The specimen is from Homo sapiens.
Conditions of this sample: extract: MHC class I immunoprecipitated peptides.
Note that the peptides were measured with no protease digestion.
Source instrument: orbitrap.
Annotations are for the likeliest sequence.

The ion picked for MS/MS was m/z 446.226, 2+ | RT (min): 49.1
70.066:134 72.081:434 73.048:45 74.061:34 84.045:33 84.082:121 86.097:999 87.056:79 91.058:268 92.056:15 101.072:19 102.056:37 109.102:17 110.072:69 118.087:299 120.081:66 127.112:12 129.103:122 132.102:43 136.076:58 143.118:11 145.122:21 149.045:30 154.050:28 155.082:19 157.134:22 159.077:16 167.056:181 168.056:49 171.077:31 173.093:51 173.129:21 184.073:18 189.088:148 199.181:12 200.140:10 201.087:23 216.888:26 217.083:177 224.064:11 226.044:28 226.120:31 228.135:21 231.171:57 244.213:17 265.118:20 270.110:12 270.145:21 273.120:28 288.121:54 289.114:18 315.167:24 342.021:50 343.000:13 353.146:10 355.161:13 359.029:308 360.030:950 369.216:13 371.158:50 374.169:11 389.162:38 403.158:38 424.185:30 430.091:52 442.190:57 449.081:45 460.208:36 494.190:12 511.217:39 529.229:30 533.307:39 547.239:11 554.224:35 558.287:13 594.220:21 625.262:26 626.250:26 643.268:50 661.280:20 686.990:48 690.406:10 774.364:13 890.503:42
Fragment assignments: 118.087 is y1, 231.171 is y2, 217.083 is b2, 288.121 is b3, 389.162 is b4, 460.208 is b5, 547.239 is b6, 661.280 is b7, 774.364 is b8, 270.110 is b3-H2O, 371.158 is b4-H2O, 442.190 is b5-H2O, 529.229 is b6-H2O, 643.268 is b7-H2O, 189.088 is a2, 273.120 is ASN internal, 315.167 is SNL internal, 374.169 is TASN internal, 72.081 is imm V, 74.061 is imm T, 84.045 is imm E-H2O, 86.097 is imm L/I, 87.056 is imm N, 102.056 is imm E
Hits: {"SEATASNLV": "99%"}
Theoretical neutral mass: 890.4345 Da
Share of listed intensity explained: 43%
Cleavages seen: 7 of 8
Protein's organism: Homo sapiens
Residues the ladder does not order: S1-E2